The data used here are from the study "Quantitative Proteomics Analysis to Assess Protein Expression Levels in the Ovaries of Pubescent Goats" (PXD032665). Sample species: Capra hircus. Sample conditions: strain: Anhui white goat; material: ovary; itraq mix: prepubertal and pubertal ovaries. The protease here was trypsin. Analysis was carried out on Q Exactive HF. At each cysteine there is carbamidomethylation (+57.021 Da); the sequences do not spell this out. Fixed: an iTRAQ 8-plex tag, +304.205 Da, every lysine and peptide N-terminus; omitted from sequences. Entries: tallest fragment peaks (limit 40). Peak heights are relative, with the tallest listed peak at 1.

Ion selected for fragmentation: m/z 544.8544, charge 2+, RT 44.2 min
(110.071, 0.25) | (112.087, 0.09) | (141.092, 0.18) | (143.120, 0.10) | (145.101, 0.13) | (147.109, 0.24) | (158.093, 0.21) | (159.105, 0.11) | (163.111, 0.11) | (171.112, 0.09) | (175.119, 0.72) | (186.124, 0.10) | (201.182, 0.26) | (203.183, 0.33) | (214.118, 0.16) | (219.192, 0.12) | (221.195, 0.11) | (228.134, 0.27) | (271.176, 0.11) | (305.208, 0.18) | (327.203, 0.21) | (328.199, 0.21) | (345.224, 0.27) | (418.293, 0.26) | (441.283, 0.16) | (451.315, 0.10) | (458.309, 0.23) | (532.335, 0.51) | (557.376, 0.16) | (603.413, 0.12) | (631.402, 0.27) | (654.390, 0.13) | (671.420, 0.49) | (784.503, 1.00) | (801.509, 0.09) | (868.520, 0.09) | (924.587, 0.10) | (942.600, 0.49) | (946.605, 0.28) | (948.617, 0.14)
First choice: INVIGLR (0.99)
Modifications: only the fixed ones; Formula: C42[13C]7H89N14[15N]O12; Explained intensity: 50%; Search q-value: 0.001; Measured neutral mass: 1087.694 Da
Explained peaks: {"175.119": "y1", "345.224": "y3", "458.309": "y4", "557.376": "y5", "671.420": "y6", "418.293": "b1", "532.335": "b2", "631.402": "b3", "801.509": "b5", "158.093": "y1-NH3", "271.176": "y2-NH3", "328.199": "y3-NH3", "441.283": "y4-NH3", "654.390": "y6-NH3", "603.413": "a3", "171.112": "int. IG", "186.124": "int. NV-CO", "214.118": "int. NV", "327.203": "int. NVI", "112.087": "imm. R-NH3"}